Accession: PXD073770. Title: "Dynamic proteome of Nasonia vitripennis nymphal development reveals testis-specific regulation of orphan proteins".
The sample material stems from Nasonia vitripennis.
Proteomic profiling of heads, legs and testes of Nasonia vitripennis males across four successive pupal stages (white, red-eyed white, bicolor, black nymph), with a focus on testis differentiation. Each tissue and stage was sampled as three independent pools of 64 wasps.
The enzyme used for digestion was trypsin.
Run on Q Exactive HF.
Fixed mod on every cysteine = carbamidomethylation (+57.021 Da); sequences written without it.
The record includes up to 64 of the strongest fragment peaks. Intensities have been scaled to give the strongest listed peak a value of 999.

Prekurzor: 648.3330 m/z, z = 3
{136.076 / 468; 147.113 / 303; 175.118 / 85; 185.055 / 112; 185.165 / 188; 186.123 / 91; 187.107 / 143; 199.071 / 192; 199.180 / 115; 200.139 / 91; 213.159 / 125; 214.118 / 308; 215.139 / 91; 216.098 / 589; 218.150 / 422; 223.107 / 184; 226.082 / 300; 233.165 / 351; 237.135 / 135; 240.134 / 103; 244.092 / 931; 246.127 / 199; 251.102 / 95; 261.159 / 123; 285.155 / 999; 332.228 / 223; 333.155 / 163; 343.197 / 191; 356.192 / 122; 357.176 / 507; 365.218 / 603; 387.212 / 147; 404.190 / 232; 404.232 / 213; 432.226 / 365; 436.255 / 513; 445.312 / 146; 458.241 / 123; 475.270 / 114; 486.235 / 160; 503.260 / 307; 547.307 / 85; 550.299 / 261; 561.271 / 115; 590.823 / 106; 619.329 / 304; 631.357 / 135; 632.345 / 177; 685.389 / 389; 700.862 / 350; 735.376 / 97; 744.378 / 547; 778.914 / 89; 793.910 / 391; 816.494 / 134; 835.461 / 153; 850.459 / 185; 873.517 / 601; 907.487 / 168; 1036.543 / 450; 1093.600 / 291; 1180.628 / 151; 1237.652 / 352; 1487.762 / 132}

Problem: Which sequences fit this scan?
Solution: NEIVSYGSGYGGNSLLGKK
Reliability: 0.99

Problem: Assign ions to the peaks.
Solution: y1+ 147.113, y3+ 332.228, y4+ 445.312, y8+ 816.494, y9+ 873.517, y11+ 1093.600, y11++ 547.307, y12+ 1180.628, y12++ 590.823, y13+ 1237.652, y13++ 619.329, y14++ 700.862, y15+ 1487.762, y15++ 744.378, y16++ 793.910, y17++ 850.459, b2+ 244.092, b3+ 357.176, y15-H2O++ 735.376, b2-H2O+ 226.082, a2+ 216.098, int IV-CO 185.165, int GK 186.123, int VS 187.107, int IV 213.159, int SY-CO 223.107, int SY 251.102, imm. Y 136.076

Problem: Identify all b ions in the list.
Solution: b2 and b3.

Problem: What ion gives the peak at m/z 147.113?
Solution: mz=147.113; ion=y1+; description=the last residue (K), charge 1+

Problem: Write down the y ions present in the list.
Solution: y1, y3, y4, y8, y9, y11, y12, y13, y14, y15, y16 and y17.

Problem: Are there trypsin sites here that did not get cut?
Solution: Cleavage did not occur after K18; the total is 1.